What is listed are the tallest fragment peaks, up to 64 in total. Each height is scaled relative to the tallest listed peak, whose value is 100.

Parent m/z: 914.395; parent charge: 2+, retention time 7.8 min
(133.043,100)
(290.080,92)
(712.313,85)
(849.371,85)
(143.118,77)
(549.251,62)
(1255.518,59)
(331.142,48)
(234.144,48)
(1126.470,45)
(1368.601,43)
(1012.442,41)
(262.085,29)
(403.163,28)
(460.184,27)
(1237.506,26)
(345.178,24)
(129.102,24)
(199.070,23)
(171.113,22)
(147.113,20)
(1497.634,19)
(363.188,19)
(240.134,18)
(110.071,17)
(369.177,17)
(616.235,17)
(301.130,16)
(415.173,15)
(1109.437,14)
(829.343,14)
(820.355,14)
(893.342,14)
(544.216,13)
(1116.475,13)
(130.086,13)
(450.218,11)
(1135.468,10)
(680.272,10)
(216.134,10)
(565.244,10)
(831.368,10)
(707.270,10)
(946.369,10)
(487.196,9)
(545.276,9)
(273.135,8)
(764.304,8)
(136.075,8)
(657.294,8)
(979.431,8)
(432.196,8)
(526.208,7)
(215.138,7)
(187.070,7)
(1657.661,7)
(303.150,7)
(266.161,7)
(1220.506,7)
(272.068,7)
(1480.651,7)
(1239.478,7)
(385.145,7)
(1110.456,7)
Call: GIC[Carbamidomethyl]ELENYHYGEESK (secure, 99%)
Modifications: carbamidomethylation on C3 | Calculated mass: 1826.7781 Da | Cleavages seen: 12 of 14 | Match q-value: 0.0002 | Measured neutral mass: 1826.775 Da
Assigned peaks: 147.113 is y1; 234.144 is y2; 363.188 is y3; 549.251 is y5; 712.313 is y6; 849.371 is y7; 1012.442 is y8; 1126.470 is y9; 1255.518 is y10; 1368.601 is y11; 1497.634 is y12; 1657.661 is y13; 829.343 is y13^2; 171.113 is b2; 331.142 is b3; 460.184 is b4; 1116.475 is b9; 129.102 is y1-H2O; 130.086 is y1-NH3; 216.134 is y2-H2O; 345.178 is y3-H2O; 831.368 is y7-H2O; 1237.506 is y10-H2O; 143.118 is a2; 303.150 is a3; 187.070 is internal GE; 262.085 is internal C[Carbamidomethyl]E-CO; 272.068 is internal C[Carbamidomethyl]E-H2O; 273.135 is internal YH-CO; 290.080 is internal C[Carbamidomethyl]E; 301.130 is internal YH; 403.163 is internal IC[Carbamidomethyl]E; 415.173 is internal NYH; 487.196 is internal HYGE; 544.216 is internal ENYH; 110.071 is H immonium; 133.043 is C(cam) immonium; 136.075 is Y immonium

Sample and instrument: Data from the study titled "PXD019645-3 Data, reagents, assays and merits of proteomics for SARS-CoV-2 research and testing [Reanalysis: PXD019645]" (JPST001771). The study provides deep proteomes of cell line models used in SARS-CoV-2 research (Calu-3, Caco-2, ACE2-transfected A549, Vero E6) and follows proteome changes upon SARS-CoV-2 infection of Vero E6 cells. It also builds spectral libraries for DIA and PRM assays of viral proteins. Recorded for this sample: material: cells. Protein cleavage by trypsin. For these measurements the instrument was Orbitrap Fusion Lumos.